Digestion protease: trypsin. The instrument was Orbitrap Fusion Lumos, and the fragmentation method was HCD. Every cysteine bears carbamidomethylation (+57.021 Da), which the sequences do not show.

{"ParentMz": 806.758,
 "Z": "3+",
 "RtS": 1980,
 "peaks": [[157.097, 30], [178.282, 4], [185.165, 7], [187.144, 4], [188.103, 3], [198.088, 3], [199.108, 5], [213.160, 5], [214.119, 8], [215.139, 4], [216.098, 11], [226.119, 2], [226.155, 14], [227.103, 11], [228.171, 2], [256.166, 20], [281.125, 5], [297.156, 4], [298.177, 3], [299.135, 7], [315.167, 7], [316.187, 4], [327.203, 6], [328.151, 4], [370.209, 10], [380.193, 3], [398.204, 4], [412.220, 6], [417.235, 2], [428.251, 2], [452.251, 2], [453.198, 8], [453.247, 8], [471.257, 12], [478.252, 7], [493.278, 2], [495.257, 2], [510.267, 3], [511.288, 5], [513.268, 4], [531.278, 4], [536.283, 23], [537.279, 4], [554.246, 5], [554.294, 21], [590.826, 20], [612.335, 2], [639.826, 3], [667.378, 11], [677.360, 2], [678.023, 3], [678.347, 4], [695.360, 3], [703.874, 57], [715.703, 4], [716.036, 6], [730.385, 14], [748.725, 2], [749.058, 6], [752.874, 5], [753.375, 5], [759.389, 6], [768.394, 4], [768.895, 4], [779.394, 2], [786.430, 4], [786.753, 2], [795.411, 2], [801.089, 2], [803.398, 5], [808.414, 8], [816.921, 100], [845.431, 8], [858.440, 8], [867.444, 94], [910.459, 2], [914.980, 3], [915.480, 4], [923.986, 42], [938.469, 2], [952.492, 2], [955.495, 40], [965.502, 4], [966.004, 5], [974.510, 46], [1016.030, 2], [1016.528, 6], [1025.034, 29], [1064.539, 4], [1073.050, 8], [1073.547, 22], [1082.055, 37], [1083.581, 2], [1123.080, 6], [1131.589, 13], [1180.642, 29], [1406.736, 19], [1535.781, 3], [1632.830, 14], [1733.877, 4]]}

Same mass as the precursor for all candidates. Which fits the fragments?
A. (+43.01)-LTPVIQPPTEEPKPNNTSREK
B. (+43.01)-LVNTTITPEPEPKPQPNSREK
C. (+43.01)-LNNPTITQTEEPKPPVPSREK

B
Ion matches (b and y): 3 for A, 25 for B and 2 for C.

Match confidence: 0.85
Peak annotations:
816.921	y14++
867.444	y15++
703.874	y12++
974.510	y17++
923.986	y16++
955.495	y8
1082.055	y19++
157.097	b1
1025.034	y18++
1180.642	y10
1073.547	y19-NH3++
554.294	b5-H2O
256.166	b2
590.826	y10++
1406.736	y12
226.155	internal-PK
1632.830	y14
730.385	y6
1131.589	y20++
471.257	b4
227.103	internal-PE
216.098	internal-NT
667.378	b6-H2O
370.209	b3
214.119	internal-VN
453.198	internal-PEPE
808.414	y14-NH3++
453.247	b4-H2O
858.440	y7
1073.050	y19-H2O++
299.135	internal-PNS
315.167	internal-VNT
478.252	y8++
759.389	y13-H2O++
1123.080	y20-NH3++
1016.528	y18-NH3++
199.108	internal-TP
281.125	internal-PNS-H2O
966.004	y17-NH3++
215.139	internal-TI
768.895	y13++ 13C
328.151	internal-TPE
915.480	y16-NH3++
678.347	internal-PEPEPK
786.430	b7
297.156	internal-VNT-H2O
768.394	y13++
965.502	y17-H2O++
316.187	internal-TTI
1733.877	y15
187.144	internal-TI-CO
914.980	y16-H2O++
695.360	y12-NH3++
298.177	internal-TTI-H2O
188.103	internal-NT-CO
198.088	internal-NT-H2O
1535.781	y13
417.235	internal-TTIT
228.171	a2
452.251	internal-PEPK
801.089	parent-NH3+++
938.469	y8-NH3
677.360	internal-PEPKPQ
1083.581	y9
226.119	internal-PQ
1016.030	y18-H2O++